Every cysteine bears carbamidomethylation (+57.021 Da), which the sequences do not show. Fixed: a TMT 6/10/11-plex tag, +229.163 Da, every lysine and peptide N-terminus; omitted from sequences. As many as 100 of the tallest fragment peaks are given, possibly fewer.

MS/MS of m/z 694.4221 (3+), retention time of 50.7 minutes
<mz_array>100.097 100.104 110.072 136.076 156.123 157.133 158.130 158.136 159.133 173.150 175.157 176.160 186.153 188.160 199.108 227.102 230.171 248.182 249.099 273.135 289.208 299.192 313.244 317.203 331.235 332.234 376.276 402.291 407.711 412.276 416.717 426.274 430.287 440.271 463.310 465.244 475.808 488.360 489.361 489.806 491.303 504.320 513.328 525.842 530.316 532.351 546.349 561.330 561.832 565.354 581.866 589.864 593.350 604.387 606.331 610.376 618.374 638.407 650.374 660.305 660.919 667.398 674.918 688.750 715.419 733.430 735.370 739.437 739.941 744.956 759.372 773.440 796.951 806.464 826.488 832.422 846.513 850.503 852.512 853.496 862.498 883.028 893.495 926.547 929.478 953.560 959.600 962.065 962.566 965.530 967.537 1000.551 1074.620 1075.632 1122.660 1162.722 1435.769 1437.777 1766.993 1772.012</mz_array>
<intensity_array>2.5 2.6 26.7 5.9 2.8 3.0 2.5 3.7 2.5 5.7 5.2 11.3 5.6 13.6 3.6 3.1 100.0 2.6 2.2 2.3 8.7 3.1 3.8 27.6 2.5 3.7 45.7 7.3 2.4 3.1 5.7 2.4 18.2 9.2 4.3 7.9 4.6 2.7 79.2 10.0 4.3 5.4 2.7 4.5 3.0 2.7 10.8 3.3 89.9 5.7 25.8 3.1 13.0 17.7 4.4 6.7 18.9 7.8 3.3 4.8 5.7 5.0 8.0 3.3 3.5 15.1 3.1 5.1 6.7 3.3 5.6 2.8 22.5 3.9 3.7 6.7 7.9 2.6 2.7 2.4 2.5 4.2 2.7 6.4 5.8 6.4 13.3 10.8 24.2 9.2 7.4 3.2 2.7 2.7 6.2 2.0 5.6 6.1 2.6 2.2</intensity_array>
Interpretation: SLYGKDLIEDLK (confident)
Modified residues: only the fixed ones; Elemental formula: C87[13C]12H164N17[15N]3O27; Intensity explained: 60%; Bonds covered: 11 of 11; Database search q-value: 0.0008; Neutral mass: 2080.244 Da; Order taken from the database: none
Matched peaks: 376.276 y1, 489.361 y2, 604.387 y3, 733.430 y4, 846.513 y5, 959.600 y6, 1074.620 y7, 744.956 y9^2+, 826.488 y10^2+, 883.028 y11^2+, 317.203 b1, 430.287 b2, 593.350 b3, 650.374 b4, 504.320 b5^2+, 1122.660 b6, 561.832 b6^2+, 618.374 b7^2+, 674.918 b8^2+, 739.437 b9^2+, 796.951 b10^2+, 853.496 b11^2+, 715.419 y4-18, 412.276 b2-18, 289.208 a1, 402.291 a2, 565.354 a3, 688.750 prec-17^3+, 530.316 int. GKD, 136.076 imm Y, 230.171 whole tag, 739.941 b9^2+ 13C, 1075.632 y7 13C

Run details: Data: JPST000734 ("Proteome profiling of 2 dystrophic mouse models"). The sample was prepared from Mus musculus. Recorded for this sample: strain: C57BL/6 background; material: tibialis anterior muscle; health: mixed: healthy and Duchenne muscular dystrophy models; time: 80 weeks of age; multiplexed genotypes: wild type, mdx, mdx52 (3 mice each); fraction: IEF fraction 61. Digestion of the proteins employed trypsin. Tandem mass spectra were obtained on Q Exactive by means of HCD fragmentation.